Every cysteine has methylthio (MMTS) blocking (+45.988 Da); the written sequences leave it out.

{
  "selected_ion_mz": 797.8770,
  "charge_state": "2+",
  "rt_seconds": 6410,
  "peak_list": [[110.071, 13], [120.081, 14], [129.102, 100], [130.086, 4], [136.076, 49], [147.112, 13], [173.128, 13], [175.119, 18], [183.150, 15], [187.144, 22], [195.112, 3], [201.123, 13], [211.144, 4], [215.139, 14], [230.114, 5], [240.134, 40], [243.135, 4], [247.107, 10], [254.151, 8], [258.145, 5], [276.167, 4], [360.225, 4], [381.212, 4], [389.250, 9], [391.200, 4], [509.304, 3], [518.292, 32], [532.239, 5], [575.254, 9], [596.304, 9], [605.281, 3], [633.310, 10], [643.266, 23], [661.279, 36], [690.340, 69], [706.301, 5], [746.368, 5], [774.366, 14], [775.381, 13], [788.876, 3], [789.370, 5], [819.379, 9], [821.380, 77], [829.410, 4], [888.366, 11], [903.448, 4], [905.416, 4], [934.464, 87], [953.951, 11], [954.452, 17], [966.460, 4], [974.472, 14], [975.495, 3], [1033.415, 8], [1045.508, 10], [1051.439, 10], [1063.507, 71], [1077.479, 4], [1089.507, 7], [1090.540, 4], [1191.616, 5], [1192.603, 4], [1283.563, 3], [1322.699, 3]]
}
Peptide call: [Gln->pyro-Glu]-QYEKELMGDELTR
Chance of being right: 0.99
Elemental formula: C68H107N17O25S | Explained intensity: 60% | Cleavages seen: 9 of 12 | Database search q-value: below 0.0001 | Source protein: 26S proteasome regulatory subunit RPN6 (RPN6, Q12377) | Protein's organism: Saccharomyces cerevisiae | Order not fixed by the main ion series: Q1-E3, G8-D9
Matched peaks: 175.12 [y1]; 276.17 [y2]; 389.25 [y3]; 518.29 [y4]; 690.34 [y6]; 821.38 [y7]; 934.46 [y8]; 1063.51 [y9]; 596.30 [y10^2+]; 532.24 [b4]; 661.28 [b5]; 774.37 [b6]; 643.27 [b5-H2O]; 247.11 [a2]; 746.37 [a6]; 187.14 [int(LT-CO)]; 215.14 [int(LT)]; 240.13 [int(EK-H2O)]; 243.14 [int(EL)]; 258.15 [int(EK)]; 136.08 [immonium Y]

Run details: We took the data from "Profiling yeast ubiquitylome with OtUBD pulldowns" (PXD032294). Sampled organism(s): Saccharomyces cerevisiae. The sample: material: whole cell lysate, affinity pulldown eluate; medium: YPD; time: mid-exponential phase. Protease: trypsin. Acquired on Q Exactive.